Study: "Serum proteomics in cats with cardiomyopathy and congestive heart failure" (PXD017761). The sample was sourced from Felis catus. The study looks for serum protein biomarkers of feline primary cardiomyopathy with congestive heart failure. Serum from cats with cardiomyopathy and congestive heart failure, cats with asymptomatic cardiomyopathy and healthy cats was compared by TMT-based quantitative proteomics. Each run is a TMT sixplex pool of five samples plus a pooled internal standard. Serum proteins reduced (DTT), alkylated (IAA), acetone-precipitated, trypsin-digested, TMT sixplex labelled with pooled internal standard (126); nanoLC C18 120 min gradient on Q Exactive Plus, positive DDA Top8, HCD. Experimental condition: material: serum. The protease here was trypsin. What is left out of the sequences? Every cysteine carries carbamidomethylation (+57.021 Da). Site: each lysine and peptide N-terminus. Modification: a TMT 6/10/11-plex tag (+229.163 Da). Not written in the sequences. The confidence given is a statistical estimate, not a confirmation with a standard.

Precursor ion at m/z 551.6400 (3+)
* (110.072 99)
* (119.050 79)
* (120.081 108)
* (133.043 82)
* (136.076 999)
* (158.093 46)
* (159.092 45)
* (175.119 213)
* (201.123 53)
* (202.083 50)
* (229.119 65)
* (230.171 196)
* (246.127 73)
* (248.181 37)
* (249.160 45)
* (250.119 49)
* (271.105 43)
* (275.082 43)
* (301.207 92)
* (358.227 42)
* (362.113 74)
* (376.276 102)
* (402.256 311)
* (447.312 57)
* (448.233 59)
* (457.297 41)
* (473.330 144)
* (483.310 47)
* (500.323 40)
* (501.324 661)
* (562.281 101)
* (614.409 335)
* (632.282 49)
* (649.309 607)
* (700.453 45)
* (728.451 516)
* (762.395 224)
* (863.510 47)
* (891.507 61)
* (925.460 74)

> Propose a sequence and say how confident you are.
ATVLNYLSNCIR (secure)

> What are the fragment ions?
mz,ion
133.043,imm C(cam)
136.076,imm Y
158.093,y1-NH3+
175.119,y1+
201.123,int(TV)
202.083,int(SN)
230.171,cleaved tag
275.082,int(NC)
301.207,b1+
362.113,int(SNC)
402.256,b2+
448.233,y3+
473.330,a3+
483.310,b3-H2O+
501.324,b3+
562.281,y4+
614.409,b4+
632.282,y5-NH3+
649.309,y5+
700.453,a5+
728.451,b5+
762.395,y6+
891.507,b6+
925.460,y7+

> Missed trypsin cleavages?
It has none.

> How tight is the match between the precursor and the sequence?
A theoretical m/z of 551.6379 puts the error at +3.8 ppm.